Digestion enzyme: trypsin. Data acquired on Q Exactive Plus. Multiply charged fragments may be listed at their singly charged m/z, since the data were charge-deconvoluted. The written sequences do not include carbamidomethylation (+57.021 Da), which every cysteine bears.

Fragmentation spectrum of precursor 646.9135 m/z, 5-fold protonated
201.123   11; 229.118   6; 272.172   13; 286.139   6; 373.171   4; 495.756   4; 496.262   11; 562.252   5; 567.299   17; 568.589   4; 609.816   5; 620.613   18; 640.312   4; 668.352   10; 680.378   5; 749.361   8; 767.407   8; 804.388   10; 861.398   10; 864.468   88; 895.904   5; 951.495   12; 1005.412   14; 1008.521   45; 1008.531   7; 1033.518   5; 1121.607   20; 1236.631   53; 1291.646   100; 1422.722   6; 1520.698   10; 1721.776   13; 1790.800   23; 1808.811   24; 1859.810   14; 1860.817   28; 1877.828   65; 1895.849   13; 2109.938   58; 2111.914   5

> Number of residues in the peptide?
Residue count: 31.

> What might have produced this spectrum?
TSDGHCPLHPPHALSNSSVDLGSPSLASHPR
ID confidence: 99%

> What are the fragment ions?
864.468: y8, 1877.828: b18-H2O, 2109.938: b20, 1236.631: y12, 1008.521: y10, 1808.811: b17, 1790.800: b17-H2O, 1121.607: y11, 567.299: y5, 1005.412: b9, 272.172: y2, 1721.776: b16, 1895.849: b18, 951.495: y9, 201.123: internal-LS, 496.262: y4, 668.352: y13++, 1520.698: b14, 861.398: b16++, 767.407: y7, 1422.722: y14, 286.139: internal-DLG, 229.118: internal-DL, 609.816: y12-H2O++, 680.378: y6, 895.904: b17-H2O++, 495.756: y10-H2O++, 373.171: internal-DLGS

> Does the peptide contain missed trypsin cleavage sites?
No, none.

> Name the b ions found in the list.
b9, b14, b16, b17, b18 and b20.